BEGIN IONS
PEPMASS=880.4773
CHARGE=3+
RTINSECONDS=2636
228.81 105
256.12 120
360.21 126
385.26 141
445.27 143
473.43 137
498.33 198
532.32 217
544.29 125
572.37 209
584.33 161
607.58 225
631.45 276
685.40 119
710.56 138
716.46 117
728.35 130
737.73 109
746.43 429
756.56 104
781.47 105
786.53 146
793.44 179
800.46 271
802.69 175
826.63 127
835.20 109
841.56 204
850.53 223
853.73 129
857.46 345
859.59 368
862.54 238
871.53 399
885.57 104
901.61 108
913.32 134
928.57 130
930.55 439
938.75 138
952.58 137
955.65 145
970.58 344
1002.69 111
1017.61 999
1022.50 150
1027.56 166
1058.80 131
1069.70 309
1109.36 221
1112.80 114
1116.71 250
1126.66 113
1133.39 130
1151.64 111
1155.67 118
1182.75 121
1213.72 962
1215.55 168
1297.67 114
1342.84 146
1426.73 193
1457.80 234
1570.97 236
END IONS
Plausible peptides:
- ALALEPDFLVLDEPVSALDVSVQAK 0.99
Theoretical neutral mass: 2638.4105 Da
Mass error: -0.2 ppm
Observed mass: 2638.410 Da
Residues whose order the peaks leave open: A1-A3, L4-E5, P6-D7, V22-K25
Fragment matches:
b3: 256.12
y4: 445.27
b5: 498.33
y5: 532.32
y12++: 607.58
y6: 631.45
b7: 710.56
y7: 746.43
y16-H2O++: 826.63
y8-H2O: 841.56
b8: 857.46
y8: 859.59
y9: 930.55
b18-H2O++: 938.75
b9-H2O: 952.58
b9: 970.58
y10: 1017.61
b10: 1069.70
y11: 1116.71
b11: 1182.75
y12: 1213.72
b12: 1297.67
y13: 1342.84
b13: 1426.73
y14: 1457.80
y15: 1570.97

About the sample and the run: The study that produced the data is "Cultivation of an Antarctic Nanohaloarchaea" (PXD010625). Proteins were cut into peptides with trypsin. Instrument for these spectra: Orbitrap Fusion Lumos. MS2 resolution: low (0.5 m/z tolerance).